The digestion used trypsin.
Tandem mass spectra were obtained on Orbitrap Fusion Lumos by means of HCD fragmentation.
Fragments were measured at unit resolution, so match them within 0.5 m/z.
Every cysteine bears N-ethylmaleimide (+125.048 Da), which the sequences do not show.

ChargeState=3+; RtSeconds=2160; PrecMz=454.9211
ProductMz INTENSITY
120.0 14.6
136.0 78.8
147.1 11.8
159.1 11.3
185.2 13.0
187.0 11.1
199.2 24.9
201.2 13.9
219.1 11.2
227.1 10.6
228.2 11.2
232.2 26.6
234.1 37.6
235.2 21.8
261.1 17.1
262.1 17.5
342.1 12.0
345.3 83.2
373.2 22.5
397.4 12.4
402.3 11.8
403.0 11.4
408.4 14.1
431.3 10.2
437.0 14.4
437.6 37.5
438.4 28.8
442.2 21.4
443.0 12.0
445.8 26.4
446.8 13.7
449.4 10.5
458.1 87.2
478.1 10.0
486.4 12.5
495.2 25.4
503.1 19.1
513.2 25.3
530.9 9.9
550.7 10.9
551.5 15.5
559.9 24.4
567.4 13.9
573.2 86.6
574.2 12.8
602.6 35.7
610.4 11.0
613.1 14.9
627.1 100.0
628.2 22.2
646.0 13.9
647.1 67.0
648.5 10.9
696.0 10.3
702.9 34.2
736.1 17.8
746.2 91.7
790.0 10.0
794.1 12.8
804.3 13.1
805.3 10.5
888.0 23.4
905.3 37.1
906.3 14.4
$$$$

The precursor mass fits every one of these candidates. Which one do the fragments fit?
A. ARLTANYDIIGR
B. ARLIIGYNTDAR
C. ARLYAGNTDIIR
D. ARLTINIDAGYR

It's A: ARLTANYDIIGR.

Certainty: very strong
Annotation:
345.3 → y3
458.1 → y4
573.2 → y5
228.2 → b2
442.2 → b4
513.2 → b5
627.1 → b6
905.3 → b8
495.2 → b5-H2O
136.0 → Y immonium
574.2 → y5 M+1
628.2 → b6 M+1
906.3 → b8 M+1